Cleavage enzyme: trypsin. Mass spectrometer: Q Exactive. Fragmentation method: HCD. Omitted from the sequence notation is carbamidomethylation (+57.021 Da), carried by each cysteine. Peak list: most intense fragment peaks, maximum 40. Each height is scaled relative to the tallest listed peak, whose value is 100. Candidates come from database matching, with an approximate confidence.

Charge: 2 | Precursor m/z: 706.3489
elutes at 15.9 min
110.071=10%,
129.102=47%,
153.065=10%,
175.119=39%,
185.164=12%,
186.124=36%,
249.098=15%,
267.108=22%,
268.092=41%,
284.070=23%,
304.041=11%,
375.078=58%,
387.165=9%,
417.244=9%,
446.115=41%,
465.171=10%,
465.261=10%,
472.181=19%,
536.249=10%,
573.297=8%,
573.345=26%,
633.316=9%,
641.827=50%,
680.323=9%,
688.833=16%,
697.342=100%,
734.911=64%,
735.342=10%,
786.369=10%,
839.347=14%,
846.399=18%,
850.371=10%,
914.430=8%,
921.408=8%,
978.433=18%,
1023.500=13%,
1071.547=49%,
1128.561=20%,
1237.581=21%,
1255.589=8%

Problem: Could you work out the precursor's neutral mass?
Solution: The neutral mass is 1410.683 Da, from (m/z − 1.00728) × 2.

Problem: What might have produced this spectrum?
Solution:
  EHSELQDRLER, 0.99

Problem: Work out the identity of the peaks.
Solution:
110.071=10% [immonium H],
129.102=47% [?],
153.065=10% [?],
175.119=39% [y1],
185.164=12% [?],
186.124=36% [?],
249.098=15% [b2-H2O],
267.108=22% [b2],
268.092=41% [?],
284.070=23% [?],
304.041=11% [?],
375.078=58% [?],
387.165=9% [?],
417.244=9% [y3],
446.115=41% [?],
465.171=10% [b4-H2O],
465.261=10% [y7++],
472.181=19% [?],
536.249=10% [?],
573.297=8% [y9++],
573.345=26% [y4],
633.316=9% [y10-NH3++],
641.827=50% [y10++],
680.323=9% [?],
688.833=16% [?],
697.342=100% [precursor-H2O++],
734.911=64% [?],
735.342=10% [?],
786.369=10% [?],
839.347=14% [b7],
846.399=18% [?],
850.371=10% [?],
914.430=8% [?],
921.408=8% [?],
978.433=18% [b8-NH3],
1023.500=13% [?],
1071.547=49% [?],
1128.561=20% [y9-NH3],
1237.581=21% [b10],
1255.589=8% [?]

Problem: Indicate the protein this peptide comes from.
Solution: B-cell receptor-associated protein 29 (BCAP29, Q9UHQ4), residues 225 to 235.

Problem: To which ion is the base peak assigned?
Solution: m/z: 697.342 | Ion: precursor-H2O++ | Description: the whole peptide after loss of water

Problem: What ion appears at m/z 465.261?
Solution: m/z 465.261 represents y7++, namely the last 7 residues (LQDRLER), charge 2+.